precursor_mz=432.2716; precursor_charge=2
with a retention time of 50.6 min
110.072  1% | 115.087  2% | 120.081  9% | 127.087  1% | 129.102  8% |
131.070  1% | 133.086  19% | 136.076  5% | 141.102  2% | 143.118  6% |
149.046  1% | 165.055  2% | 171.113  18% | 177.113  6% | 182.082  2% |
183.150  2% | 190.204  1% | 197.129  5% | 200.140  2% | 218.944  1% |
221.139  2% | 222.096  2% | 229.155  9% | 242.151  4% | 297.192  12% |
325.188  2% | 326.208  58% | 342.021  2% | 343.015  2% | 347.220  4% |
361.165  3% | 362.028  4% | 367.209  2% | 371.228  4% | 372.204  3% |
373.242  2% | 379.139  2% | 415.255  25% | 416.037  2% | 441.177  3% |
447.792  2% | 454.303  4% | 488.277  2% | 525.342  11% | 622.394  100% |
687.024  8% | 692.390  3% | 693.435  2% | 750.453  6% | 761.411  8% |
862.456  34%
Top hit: LGAPAKPPL
Confidence in the match: high
Elemental formula: C41H70N10O10 | Calculated monoisotopic mass: 862.5276 Da | Error: +1.2 ppm | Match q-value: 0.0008 | From protein: Signal transducer and activator of transcription 6 (STAT6, P42226) | Measured neutral mass: 862.529 Da
Fragment matches:
* 229.155 = y2
* 326.208 = y3
* 454.303 = y4
* 525.342 = y5
* 622.394 = y6
* 693.435 = y7
* 347.220 = y7²⁺
* 750.453 = y8
* 171.113 = b2
* 242.151 = b3
* 143.118 = a2
* 200.140 = AK internal
* 297.192 = PAK internal

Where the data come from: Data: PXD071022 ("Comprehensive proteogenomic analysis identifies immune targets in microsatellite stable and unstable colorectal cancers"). The material is from Homo sapiens. Experimental condition: material: primary tumor tissue (colon); clinical group: colorectal adenocarcinoma; extract: HLA class I peptides (W6/32 immunoprecipitation). Was there a digestion step? No, the peptides were measured without protease treatment. What were the spectra measured on? Orbitrap Ascend.